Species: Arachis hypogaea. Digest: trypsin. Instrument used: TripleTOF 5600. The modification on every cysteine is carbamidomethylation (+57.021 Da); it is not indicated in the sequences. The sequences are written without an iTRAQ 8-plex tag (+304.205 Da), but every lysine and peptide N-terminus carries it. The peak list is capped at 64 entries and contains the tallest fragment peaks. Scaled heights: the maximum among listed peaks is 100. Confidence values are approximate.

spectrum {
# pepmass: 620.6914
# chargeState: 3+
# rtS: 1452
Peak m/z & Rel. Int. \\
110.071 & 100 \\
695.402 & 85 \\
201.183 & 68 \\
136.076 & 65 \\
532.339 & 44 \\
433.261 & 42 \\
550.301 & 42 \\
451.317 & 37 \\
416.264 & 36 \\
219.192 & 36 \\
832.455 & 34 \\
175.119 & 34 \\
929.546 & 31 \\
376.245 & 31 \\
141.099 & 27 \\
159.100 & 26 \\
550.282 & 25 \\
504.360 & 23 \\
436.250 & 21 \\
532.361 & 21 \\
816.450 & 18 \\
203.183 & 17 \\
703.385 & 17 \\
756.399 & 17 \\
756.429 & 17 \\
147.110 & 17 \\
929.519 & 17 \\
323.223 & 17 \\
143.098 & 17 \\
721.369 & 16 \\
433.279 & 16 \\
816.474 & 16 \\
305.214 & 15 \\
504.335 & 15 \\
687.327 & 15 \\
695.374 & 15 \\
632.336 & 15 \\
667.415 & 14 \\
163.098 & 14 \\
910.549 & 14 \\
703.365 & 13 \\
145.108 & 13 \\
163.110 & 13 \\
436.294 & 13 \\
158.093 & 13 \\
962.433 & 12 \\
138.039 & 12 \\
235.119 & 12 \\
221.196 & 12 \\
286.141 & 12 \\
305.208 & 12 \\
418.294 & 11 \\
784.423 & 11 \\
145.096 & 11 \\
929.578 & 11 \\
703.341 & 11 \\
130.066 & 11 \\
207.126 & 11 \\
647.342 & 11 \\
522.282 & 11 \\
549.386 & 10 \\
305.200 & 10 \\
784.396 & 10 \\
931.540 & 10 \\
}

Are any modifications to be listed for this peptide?
No reportable modification.

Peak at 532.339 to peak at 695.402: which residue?
The step is 163.063; tyrosine (Y) has residue mass 163.063 and matches it.

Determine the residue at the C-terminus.
R = arginine.

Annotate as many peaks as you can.
| m/z | ion |
|---|---|
| 110.071 | immonium H |
| 136.076 | immonium Y |
| 158.093 | y1-NH3 |
| 159.100 | y3++ |
| 175.119 | y1 |
| 286.141 | internal DVA |
| 305.214 | cleaved tag |
| 376.245 | b1 |
| 416.264 | y4 |
| 433.279 | b2 |
| 532.339 | b3 |
| 632.336 | y6 |
| 695.402 | b4 |
| 703.365 | y7 |
| 816.450 | y8 |
| 832.455 | b5 |
| 929.546 | y9 |
| 931.540 | b6 |

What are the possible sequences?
{"AGVYHVLIATDVAAR": "secure"}

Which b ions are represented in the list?
b1, b2, b3, b4, b5 and b6.

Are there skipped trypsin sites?
The peptide contains none.

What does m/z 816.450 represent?
m/z 816.450 is assigned as y8, that is, the last 8 residues (IATDVAAR), charge 1+.